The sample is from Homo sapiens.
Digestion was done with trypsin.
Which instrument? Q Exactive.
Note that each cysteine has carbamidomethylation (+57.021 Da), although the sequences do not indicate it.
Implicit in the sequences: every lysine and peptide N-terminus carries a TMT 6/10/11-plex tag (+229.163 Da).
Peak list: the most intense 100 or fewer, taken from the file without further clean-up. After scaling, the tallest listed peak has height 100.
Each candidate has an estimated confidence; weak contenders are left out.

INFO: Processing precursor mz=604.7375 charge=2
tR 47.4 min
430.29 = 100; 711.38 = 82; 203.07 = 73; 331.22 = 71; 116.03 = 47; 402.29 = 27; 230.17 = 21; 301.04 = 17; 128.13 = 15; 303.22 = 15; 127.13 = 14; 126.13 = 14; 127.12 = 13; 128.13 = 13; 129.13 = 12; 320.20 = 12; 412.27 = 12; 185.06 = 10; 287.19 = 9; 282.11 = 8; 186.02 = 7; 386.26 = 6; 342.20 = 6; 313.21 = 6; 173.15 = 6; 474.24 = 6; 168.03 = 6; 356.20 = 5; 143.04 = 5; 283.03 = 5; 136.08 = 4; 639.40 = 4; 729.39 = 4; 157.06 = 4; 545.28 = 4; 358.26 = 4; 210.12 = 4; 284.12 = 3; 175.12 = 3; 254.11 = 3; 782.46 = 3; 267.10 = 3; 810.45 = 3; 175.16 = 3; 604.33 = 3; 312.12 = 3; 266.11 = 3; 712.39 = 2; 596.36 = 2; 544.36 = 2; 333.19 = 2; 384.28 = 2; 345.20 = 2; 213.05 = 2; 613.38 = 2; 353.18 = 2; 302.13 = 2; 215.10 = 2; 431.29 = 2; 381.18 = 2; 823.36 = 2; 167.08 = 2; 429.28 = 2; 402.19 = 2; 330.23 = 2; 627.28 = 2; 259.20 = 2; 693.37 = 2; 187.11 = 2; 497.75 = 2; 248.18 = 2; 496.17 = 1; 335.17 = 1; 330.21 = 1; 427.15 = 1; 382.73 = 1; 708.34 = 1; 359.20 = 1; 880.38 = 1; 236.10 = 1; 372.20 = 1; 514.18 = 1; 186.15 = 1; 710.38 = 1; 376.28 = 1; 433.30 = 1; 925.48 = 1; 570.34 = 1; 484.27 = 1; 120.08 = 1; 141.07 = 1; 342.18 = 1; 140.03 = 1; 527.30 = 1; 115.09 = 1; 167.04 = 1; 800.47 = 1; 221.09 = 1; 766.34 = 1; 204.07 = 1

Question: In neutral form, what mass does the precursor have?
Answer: 1207.460 Da, found by subtracting 1.00728 from the m/z and multiplying the difference by 2.

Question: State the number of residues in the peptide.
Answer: Its length is 8 residues.

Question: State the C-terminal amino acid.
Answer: Serine [S].

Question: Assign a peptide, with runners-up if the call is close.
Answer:
- TVPS[Phospho]DVDS[Phospho], 99%

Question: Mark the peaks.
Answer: b2 430.29, b5-H3PO4 711.38, y2-H3PO4 203.07, b1 331.22, a2 402.29, whole tag 230.17, y2 301.04, reporter 128.13, a1 303.22, reporter 127.13, reporter 126.13, reporter 127.12, reporter 128.13, reporter 129.13, b2-H2O 412.27, y1 186.02, y2-H2O 283.03, b6-H3PO4 810.45, b5-H3PO4 M+1 712.39, b4-H3PO4 596.36, y3-H3PO4 302.13, int. DV 215.10, b2 M+1 431.29, int. DV-CO 187.11, b7-H3PO4 925.48, y2-H3PO4 M+1 204.07